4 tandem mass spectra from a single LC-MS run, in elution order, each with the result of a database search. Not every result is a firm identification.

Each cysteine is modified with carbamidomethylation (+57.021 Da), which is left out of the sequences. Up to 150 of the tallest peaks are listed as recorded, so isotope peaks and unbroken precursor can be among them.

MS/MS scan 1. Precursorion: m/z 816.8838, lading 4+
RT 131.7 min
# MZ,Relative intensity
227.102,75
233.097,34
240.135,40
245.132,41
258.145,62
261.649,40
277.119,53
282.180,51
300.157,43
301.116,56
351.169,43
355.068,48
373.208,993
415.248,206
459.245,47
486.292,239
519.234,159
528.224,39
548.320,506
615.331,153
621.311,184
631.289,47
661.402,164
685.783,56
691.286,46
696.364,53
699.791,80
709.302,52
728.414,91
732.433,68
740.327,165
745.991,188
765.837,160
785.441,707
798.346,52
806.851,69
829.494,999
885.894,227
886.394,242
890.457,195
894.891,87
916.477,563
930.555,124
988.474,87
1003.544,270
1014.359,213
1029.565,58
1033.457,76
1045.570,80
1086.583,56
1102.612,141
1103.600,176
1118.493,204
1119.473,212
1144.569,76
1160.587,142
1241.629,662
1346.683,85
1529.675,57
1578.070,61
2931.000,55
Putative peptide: EMDDKSQMHQSVITGTFENGLMGIEIPEK
Match confidence: 0.90
PTMs: none
Protein: Short/branched chain specific acyl-CoA dehydrogenase, mitochondrial (acdh-3, O44549)
Organism: Caenorhabditis elegans
Residues the ladder does not order: E1-I13, T14-T16, F17-N19, P27-K29
Explained peaks: 233.097 (a2), 258.145 (y2-H2O), 300.157 (int(GIE)), 301.116 (b5-H2O++), 373.208 (y3), 486.292 (y4), 615.331 (y5), 699.791 (b12-H2O++), 728.414 (y6), 745.991 (b20+++), 785.441 (y7), 806.851 (b14-H2O++), 885.894 (b16-H2O++), 886.394 (b16-H2O++ isotope), 894.891 (b16++), 916.477 (y8), 1029.565 (y9), 1086.583 (y10), 1118.493 (b20++), 1529.675 (b13)
Probably mixed in: CWSSDTYNPVPGVIENIPSCR, 3+, precursor 817.71. Ions: 519.234 (y4), 1014.359 (b8), 1144.569 (y10), 1241.629 (y11)

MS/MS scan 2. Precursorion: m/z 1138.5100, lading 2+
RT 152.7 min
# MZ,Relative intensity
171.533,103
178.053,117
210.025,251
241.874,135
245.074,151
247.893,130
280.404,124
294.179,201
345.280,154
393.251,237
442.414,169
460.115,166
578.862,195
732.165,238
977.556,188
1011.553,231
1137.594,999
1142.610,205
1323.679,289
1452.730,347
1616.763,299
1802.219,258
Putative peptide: GETDEEYEWCIEQTIVFK
Match confidence: 0.90
PTMs: only the fixed ones
Protein: Adenosylhomocysteinase (ahcy-1, P27604)
Organism: Caenorhabditis elegans
Residues the ladder does not order: G1-Y7, W9-C10, I11-I15, F17-K18
Explained peaks: 294.179 (y2), 393.251 (y3), 977.556 (y8), 1323.679 (y10), 1452.730 (y11)

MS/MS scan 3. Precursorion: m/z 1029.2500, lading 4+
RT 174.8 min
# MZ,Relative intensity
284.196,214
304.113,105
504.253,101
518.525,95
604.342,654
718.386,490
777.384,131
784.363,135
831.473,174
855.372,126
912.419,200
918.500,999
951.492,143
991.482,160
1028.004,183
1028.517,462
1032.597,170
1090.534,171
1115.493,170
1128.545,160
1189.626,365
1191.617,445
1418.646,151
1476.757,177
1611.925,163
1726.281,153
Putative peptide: GILAYTEDQVVSTDFVSDPHSSIFDAGACISLNPNFVK
Match confidence: 0.60
Close rivals: something else [0.40]
Explained peaks: 284.196 (b3), 304.113 (int(STD)), 604.342 (y5), 718.386 (y6), 831.473 (y7), 918.500 (y8), 991.482 (b9), 1090.534 (b10), 1189.626 (b11), 1191.617 (y10)

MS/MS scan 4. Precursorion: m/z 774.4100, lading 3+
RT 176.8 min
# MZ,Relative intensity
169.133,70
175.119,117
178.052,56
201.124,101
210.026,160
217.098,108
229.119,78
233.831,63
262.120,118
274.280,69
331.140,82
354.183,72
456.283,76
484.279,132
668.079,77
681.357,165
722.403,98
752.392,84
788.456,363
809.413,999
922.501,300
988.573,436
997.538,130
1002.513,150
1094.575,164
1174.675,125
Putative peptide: EGLALINGTQMVTALGAYTLER
Match confidence: 0.90
PTMs: none
Protein: Histidine ammonia-lyase (haly-1, Q20502)
Organism: Caenorhabditis elegans
Residues the ladder does not order: E1-L5, I6-Q10, M11-V12, T13-A14, Y18-E21
Explained peaks: 175.119 (y1), 201.124 (int(VT)), 456.283 (a5), 484.279 (b5), 681.357 (y5), 752.392 (y6), 809.413 (y7), 922.501 (y8), 997.538 (b10), 1002.513 (y19-H2O++), 1094.575 (y10)

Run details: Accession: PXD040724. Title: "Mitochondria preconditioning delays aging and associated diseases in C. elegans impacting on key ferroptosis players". Sample species: Caenorhabditis elegans. The study asks whether mild iron depletion, through frataxin silencing or the iron chelator bipyridine, protects C. elegans against hypoxia-, age- and proteotoxicity-induced neuromuscular decline, possibly by counteracting ferroptosis. Proteomics of worm lysates was used to examine the mechanism. Experimental condition: material: whole worms; extract: tryptic digest of worm lysate. The sample was digested using trypsin. Spectra were acquired on Q Exactive.